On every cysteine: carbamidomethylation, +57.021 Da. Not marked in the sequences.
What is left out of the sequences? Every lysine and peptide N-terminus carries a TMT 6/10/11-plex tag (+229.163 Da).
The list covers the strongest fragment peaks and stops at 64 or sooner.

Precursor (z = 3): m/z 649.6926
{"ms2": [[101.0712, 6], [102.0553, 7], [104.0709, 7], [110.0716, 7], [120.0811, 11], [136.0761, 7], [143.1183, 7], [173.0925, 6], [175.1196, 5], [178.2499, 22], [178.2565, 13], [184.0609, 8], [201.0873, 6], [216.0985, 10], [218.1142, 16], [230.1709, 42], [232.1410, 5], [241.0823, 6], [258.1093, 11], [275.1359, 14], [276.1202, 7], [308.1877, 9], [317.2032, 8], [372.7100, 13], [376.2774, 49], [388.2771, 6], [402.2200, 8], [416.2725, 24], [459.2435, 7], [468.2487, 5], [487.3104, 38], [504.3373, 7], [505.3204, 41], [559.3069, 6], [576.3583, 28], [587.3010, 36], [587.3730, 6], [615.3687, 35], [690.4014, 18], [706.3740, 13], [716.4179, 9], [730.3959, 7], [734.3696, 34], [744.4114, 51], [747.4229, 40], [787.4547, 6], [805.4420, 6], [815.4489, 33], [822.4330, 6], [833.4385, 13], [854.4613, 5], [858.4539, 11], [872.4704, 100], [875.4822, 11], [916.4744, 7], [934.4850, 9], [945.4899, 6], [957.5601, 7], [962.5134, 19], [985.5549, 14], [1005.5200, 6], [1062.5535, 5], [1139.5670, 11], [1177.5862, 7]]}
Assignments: y1 376.2774, y2 505.3204, y3 576.3583, y4 690.4014, y5 747.4229, y6 875.4822, y7 962.5134, b1 317.2032, b2 416.2725, b3 487.3104, b4 615.3687, b5 744.4114, b6 815.4489, b7 872.4704, b8 985.5549, y5-NH3 730.3959, y6-NH3 858.4539, y7-NH3 945.4899, b7-H2O 854.4613, a2 388.2771, a4 587.3730, a5 716.4179, a6 787.4547, a8 957.5601, int(EA-CO) 173.0925, int(EA) 201.0873, int(SQ) 216.0985, int(QE) 258.1093, imm(Q) 101.0712, imm(E) 102.0553, tag ion 230.1709
Best match: SVAQEAGISQGNAEK
Match confidence: 99%
Competing matches: none found
Molecular formula: C76[13C]8H141N21[15N]2O29; Theoretical neutral mass: 1946.0475 Da; Explained intensity: 66%; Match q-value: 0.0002; From protein: Methyl-accepting chemotaxis sensory transducer (Dhaf_4075, B8FT68); Residues: 195-209; Measured neutral mass: 1946.056 Da; Residues whose order the peaks leave open: none

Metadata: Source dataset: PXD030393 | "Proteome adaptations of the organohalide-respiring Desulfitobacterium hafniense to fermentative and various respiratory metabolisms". The sample was prepared from Desulfitobacterium hafniense DCB-2. Conditions of this sample: strain: DCB-2; material: cells; extract: OFF-Gel peptide fraction; fraction: 02. The digest was prepared with trypsin. MS/MS on Orbitrap Fusion Lumos, fragmentation by HCD.